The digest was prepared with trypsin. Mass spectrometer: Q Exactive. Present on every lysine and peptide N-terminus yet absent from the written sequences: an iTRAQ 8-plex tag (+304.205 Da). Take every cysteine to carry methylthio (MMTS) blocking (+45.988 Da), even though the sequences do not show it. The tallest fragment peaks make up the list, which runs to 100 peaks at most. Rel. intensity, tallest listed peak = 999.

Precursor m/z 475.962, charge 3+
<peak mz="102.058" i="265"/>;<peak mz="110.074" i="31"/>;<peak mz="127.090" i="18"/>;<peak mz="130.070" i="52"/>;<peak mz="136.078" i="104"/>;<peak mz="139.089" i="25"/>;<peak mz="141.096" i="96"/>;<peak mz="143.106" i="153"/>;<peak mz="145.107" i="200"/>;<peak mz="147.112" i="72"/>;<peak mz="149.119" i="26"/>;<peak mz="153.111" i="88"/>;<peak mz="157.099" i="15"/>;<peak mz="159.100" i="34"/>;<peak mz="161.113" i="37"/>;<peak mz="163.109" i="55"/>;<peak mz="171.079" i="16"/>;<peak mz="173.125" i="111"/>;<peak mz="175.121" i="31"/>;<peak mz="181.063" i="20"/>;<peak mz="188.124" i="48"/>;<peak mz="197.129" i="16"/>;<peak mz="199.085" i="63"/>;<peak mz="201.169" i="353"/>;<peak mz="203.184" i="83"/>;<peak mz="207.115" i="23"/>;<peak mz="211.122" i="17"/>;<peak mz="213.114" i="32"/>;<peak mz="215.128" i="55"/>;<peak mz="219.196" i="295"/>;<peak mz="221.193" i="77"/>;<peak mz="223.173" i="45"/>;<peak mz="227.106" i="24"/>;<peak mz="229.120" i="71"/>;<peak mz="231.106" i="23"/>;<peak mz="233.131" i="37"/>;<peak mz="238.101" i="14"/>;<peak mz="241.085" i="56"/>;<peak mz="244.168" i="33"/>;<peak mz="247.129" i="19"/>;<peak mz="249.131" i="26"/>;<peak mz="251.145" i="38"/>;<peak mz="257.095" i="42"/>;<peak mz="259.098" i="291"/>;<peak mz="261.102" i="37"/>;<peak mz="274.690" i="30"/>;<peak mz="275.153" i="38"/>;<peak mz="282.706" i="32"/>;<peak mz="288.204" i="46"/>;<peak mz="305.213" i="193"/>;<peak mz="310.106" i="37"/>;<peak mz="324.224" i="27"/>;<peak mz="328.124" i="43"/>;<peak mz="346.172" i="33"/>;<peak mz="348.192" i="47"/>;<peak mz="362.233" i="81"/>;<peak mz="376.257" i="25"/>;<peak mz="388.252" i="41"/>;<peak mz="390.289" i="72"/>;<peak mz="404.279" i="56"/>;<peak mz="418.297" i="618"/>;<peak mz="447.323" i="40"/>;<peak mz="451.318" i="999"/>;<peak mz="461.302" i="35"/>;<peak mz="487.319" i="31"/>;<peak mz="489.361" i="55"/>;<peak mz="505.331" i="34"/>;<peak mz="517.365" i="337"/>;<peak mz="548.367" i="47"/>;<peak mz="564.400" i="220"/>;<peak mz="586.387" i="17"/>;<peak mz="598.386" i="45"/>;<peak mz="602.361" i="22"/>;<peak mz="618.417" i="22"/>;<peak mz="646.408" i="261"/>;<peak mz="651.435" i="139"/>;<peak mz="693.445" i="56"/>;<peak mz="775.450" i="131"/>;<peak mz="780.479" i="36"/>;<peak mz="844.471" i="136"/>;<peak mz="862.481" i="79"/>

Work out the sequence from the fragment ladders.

The precursor's neutral mass is 1424.864 Da, given m/z 475.962 and charge 3+.

y series (read from the C-terminus; start 19.018, water plus a proton):
y1 451.318: +432.300 = K(+304.21)
y2 564.400: +113.082 = L/I
y3 651.435: +87.035 = S
y4 780.479: +129.044 = E
From the final y ion to the full peptide (MH+): 645.39 = a stretch of undetermined residues

b ladder from the N-terminus, baseline proton = 1.007:
b1 418.297: +417.290 = L/I with the terminal +304.21
b2 517.365: +99.068 = V
b3 646.408: +129.043 = E
b4 775.450: +129.042 = E
b5 862.481: +87.031 = S
Step from the final b ion to the whole peptide (MH+ - H2O): 545.38 = a gap that could be K(+304.21) + L/I

The spectrum matches LVEESLK, whose calculated mass is 1424.870 Da. The ladders do not distinguish L from I.

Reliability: 98%
What each peak is: internal VE at 229.120 | y2^2 at 282.706 | tag ion at 305.213 | b1 at 418.297 | y1 at 451.318 | b2 at 517.365 | y2 at 564.400 | a3 at 618.417 | b3 at 646.408 | y3 at 651.435 | b4 at 775.450 | y4 at 780.479 | b5-H2O at 844.471 | b5 at 862.481